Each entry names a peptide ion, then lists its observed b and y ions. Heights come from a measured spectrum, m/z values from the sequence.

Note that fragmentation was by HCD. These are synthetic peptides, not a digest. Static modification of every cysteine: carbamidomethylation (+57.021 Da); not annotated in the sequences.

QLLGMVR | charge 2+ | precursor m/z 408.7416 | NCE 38
175.119 51 y1
242.150 4 b2
274.187 16 y2
405.228 13 y3
462.249 100 y4
575.333 83 y5
688.417 10 y6

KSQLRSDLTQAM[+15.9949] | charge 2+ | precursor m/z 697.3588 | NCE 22
166.053 22 y1
216.134 2 b2
237.090 32 y2
344.193 2 b3
365.149 12 y3
457.277 2 b4
466.197 14 y4
579.317 36 b10++
613.378 3 b5
614.836 100 b11++
633.311 7 y11++
815.437 15 b7
928.521 13 b8
1029.569 10 b9
1050.525 4 y9
1157.627 16 b10
1178.583 2 y10
1228.664 10 b11
1265.615 12 y11

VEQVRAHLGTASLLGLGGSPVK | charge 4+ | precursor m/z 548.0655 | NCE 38
147.113 18 y1
229.118 5 b2
246.181 3 y2
329.200 2 y7++
343.234 34 y3
357.177 4 b3
410.725 11 b7++
430.266 6 y4
467.267 9 b8++
487.287 10 y5
495.778 13 b9++
544.309 75 y6
546.301 21 b10++
568.325 5 b17+++
581.820 20 b11++
612.346 5 b5
616.343 100 b19+++
625.336 40 b12++
657.393 9 y7
681.878 8 b13++
714.414 42 y8
766.931 4 b15++
820.442 13 b7
827.499 5 y9
933.526 5 b8

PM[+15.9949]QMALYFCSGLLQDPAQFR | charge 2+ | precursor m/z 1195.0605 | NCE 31
175.119 6 y1
245.095 20 b2
322.187 7 y2
373.154 29 b3
450.246 4 y3
504.194 17 b4
575.232 20 b5
618.336 100 y5
688.316 16 b6
733.363 11 y6
851.379 8 b7
861.421 9 y7
974.505 12 y8
998.447 4 b8
1087.589 3 y9
1144.611 10 y10
1231.643 11 y11
1391.674 17 y12
1415.616 1 b12
1538.742 20 y13
1701.805 11 y14
1814.889 3 y15
1885.927 2 y16

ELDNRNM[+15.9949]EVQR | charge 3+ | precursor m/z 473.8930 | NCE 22
152.092 1 y2++
175.119 5 y1
201.627 2 y3++
243.134 5 b2
266.148 1 y4++
303.178 26 y2
339.666 9 y5++
358.161 1 b3
396.687 8 y6++
402.246 34 y3
445.195 1 b7++
474.738 22 y7++
509.717 1 b8++
531.289 31 y4
531.759 35 y8++
589.273 100 y9++
645.815 5 y10++
678.324 5 y5
742.348 1 b6
792.367 4 y6

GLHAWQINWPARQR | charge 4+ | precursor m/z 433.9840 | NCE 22
171.113 1 b2
175.119 1 y1
209.794 1 y5+++
265.662 1 y4++
271.821 1 y6+++
283.148 6 b5++
303.178 1 y2
308.172 2 b3
309.835 1 y7+++
314.188 14 y5++
347.177 6 b6++
347.530 2 y8+++
379.209 4 b4
390.216 2 y9+++
403.719 2 b7++
407.228 24 y6++
460.741 1 b8++
464.249 100 y7++
520.272 1 b13+++
520.791 56 y8++
521.608 2 y12+++
553.780 1 b9++
559.302 1 y13+++
565.288 5 b5
584.820 6 y9++
627.369 1 y5
677.860 1 y10++
693.347 18 b6
806.431 2 b7
920.474 1 b8

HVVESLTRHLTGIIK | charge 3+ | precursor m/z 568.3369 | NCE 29
147.113 32 y1
237.135 52 b2
260.197 22 y2
336.203 3 b3
461.759 2 b8++
465.246 3 b4
530.288 8 b9++
586.830 3 b10++
619.883 10 y11++
665.865 42 b12++
684.404 15 y12++
722.407 33 b13++
733.938 100 y13++
778.949 11 b14++
783.472 37 y14++

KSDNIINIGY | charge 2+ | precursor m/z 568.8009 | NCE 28
182.081 100 y1
239.103 72 y2
279.648 1 b5++
336.190 12 b6++
352.187 14 y3
393.211 12 b7++
445.204 3 b4
449.753 7 b8++
466.230 5 y4
478.264 2 b9++
558.288 31 b5
579.314 3 y5
671.372 32 b6
785.415 81 b7
898.499 48 b8
921.468 2 y8
955.521 33 b9

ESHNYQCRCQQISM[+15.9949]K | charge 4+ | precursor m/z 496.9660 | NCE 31
147.113 15 y1
247.636 2 y4++
294.148 14 y2
316.127 2 b5++
354.141 6 b3
375.694 1 y6++
380.156 3 b6++
381.180 100 y3
455.180 2 b10+++
468.184 8 b4
494.264 53 y4
533.760 10 y8++
538.222 2 b8++
613.776 38 y9++
618.238 30 b9++
619.271 10 y14+++
631.247 18 b5
677.805 7 y10++
682.267 40 b10++
746.296 17 b11++
759.306 3 b6